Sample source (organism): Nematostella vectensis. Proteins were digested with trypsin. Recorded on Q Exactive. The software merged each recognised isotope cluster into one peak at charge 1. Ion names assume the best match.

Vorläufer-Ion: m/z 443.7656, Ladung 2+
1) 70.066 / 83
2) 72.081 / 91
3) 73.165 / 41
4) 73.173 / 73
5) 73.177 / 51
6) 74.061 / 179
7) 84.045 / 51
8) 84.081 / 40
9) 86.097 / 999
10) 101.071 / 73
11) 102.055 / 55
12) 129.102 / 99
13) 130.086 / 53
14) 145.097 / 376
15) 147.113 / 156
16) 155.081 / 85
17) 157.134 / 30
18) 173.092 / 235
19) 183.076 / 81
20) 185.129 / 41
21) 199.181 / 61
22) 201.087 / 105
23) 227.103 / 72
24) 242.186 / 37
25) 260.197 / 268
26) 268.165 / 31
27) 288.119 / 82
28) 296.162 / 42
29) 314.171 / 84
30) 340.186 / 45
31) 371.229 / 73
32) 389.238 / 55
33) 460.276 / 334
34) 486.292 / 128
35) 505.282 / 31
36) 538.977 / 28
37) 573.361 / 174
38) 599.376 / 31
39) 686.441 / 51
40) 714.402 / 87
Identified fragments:
147.11  y1
260.20  y2
389.24  y3
460.28  y4
573.36  y5
686.44  y6
201.09  b2
314.17  b3
129.10  y1-H2O
130.09  y1-NH3
242.19  y2-H2O
371.23  y3-H2O
183.08  b2-H2O
296.16  b3-H2O
102.06  a1
173.09  a2
157.13  AL-CO internal
185.13  AL internal
84.05  immonium E-H2O
84.08  immonium K-NH3
86.10  immonium L/I
Top candidate: EALLAELK 0.99
PTMs: none | Elemental formula: C40H71N9O13 | Error: -0.5 ppm | Share of listed intensity explained: 65% | Bonds covered: 6 of 7 | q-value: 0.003 | From protein: Multifunctional fusion protein (NEMVEDRAFT_v1g186547, A7S7A5) | Residues: 356-363 | Precursor neutral mass: 885.517 Da | Order not shown by the fragments: E1-A2